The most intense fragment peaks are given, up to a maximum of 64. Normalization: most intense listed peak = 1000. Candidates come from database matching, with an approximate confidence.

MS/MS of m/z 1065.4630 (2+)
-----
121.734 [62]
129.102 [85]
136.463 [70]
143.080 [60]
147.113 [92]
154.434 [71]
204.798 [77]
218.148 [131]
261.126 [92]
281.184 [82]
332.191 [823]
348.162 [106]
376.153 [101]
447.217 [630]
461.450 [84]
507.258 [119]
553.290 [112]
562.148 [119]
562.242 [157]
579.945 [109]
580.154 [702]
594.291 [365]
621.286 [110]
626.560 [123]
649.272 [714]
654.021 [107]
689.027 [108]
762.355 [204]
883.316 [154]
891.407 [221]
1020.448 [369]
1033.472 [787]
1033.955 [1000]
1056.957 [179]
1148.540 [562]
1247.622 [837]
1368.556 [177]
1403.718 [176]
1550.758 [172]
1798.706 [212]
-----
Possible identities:
1. SM[Oxidation]DDDFGVVKEEISDDNAK 99%
Explained intensity: 64%
From protein: Segment polarity protein dishevelled homolog DVL-3 (DVL3, Q92997)
Position in protein: 48-66
Measured neutral mass: 2128.911 Da
Ions assigned: 129.10: y1-H2O, 147.11: y1, 218.15: y2, 332.19: y3, 447.22: y4, 562.15: b5-H2O, 562.24: y5, 580.15: b5, 649.27: y6, 762.36: y7, 883.32: b8, 891.41: y8, 1020.45: y9, 1056.96: precursor-NH3^2, 1148.54: y10, 1247.62: y11, 1368.56: b12, 1403.72: y13, 1550.76: y14, 1798.71: b16

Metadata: This sample is of Homo sapiens origin. Digest: trypsin. These are HCD spectra.